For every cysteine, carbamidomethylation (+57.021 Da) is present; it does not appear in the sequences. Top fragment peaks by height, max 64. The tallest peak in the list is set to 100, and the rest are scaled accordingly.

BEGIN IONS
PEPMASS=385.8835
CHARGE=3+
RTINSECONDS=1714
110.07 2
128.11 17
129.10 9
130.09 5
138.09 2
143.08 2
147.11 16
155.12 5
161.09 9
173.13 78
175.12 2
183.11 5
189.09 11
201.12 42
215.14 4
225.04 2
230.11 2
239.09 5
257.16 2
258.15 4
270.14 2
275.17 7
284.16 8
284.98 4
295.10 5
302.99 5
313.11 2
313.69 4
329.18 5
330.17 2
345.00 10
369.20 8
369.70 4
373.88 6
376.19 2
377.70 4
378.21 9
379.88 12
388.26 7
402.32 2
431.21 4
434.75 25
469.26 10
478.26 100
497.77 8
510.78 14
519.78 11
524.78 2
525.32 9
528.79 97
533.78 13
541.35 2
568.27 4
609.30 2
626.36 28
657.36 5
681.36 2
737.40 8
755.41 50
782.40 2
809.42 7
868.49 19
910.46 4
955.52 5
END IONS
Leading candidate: VTSLETHLQK (0.99)
Modifications: none
Elemental formula: C50H86N14O17
Precursor mass error: -0.7 ppm
Bond coverage: 9 of 9
Source protein: Receptor-type tyrosine-protein phosphatase alpha (PTPRA, P18433)
Location: 511-520
Precursor neutral mass: 1154.629 Da
Residues the ladder does not order: none
Peak labels:
- 110.07: immonium H
- 129.10: y1-H2O
- 130.09: y1-NH3
- 138.09: y2++
- 147.11: y1
- 161.09: int. TS-CO
- 173.13: a2
- 183.11: b2-H2O
- 189.09: int. TS
- 201.12: b2
- 257.16: y2-H2O
- 258.15: y2-NH3
- 270.14: b3-H2O
- 275.17: y2
- 313.69: y5++
- 330.17: int. SLE
- 369.20: y6-H2O++
- 378.21: y6++
- 379.88: parent-H2O+++
- 388.26: y3
- 431.21: int. TSLE
- 434.75: y7++
- 469.26: y8-H2O++
- 478.26: y8++
- 519.78: y9-H2O++
- 525.32: y4
- 528.79: y9++
- 626.36: y5
- 737.40: y6-H2O
- 755.41: y6
- 868.49: y7
- 955.52: y8

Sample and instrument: Sample origin: Homo sapiens. These are HCD spectra.